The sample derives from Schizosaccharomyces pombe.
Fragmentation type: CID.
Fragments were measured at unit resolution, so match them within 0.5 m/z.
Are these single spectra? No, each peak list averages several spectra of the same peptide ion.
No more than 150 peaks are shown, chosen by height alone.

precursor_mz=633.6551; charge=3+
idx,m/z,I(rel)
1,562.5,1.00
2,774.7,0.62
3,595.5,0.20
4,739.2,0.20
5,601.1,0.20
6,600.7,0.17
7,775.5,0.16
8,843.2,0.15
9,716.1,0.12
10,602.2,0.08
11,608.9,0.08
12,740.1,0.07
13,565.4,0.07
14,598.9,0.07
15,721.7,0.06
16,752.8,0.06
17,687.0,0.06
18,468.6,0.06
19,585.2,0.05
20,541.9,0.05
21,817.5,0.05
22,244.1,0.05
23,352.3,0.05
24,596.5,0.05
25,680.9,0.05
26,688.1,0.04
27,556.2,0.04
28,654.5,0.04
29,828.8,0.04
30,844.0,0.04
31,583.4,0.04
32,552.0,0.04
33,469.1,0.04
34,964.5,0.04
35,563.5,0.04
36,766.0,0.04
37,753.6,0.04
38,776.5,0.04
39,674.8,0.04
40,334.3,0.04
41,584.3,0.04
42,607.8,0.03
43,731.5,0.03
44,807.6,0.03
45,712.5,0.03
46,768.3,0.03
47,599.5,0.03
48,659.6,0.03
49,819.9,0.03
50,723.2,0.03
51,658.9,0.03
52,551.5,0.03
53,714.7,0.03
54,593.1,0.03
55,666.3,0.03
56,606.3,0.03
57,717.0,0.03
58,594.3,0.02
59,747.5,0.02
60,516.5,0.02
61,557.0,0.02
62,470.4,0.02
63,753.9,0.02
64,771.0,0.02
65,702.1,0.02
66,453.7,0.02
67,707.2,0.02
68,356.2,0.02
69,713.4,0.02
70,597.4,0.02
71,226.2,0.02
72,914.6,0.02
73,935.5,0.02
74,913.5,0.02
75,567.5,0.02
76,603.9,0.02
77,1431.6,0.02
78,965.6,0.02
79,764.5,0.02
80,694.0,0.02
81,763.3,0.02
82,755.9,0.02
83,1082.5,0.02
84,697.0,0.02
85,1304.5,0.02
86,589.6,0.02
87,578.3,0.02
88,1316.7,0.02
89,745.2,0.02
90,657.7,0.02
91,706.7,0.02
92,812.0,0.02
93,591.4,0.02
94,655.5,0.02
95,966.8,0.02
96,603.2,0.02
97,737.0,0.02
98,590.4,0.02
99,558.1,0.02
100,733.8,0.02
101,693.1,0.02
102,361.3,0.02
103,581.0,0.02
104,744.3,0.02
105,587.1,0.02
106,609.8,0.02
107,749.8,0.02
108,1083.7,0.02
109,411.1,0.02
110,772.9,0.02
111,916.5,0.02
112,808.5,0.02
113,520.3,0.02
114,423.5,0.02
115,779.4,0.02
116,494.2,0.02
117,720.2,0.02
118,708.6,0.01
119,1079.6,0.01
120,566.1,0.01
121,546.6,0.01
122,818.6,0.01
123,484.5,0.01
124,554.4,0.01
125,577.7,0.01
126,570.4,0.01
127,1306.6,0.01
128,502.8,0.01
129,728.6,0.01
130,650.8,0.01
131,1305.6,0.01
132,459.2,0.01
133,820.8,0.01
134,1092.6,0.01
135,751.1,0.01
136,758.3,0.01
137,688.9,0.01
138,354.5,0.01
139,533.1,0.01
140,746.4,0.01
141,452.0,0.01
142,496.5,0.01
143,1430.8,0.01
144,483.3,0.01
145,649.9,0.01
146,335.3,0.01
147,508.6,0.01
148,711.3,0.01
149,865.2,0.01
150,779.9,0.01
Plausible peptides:
  DVHAERVQFYANPQPK - very high, 99%
Mods: none | Chemical formula: C85H127N25O25 | Matched intensity: 44% | Bonds covered: 12 of 15 | Order taken from the database: E5-V7, P15-K16
What each peak is: 244.1 -> y2, 352.3 -> b3, 541.9 -> b9++, 562.5 -> y14+++, 565.4 -> y5-H2O, 583.4 -> y5, 595.5 -> y15+++, 654.5 -> y6, 655.5 -> y6 isotope, 658.9 -> b11++, 716.1 -> b12++, 739.2 -> y12++, 764.5 -> b13++, 774.7 -> y13++, 807.6 -> b7, 808.5 -> b7 isotope, 817.5 -> y7, 818.6 -> y7 isotope, 843.2 -> y14++, 935.5 -> b8, 964.5 -> y8, 965.6 -> y8 isotope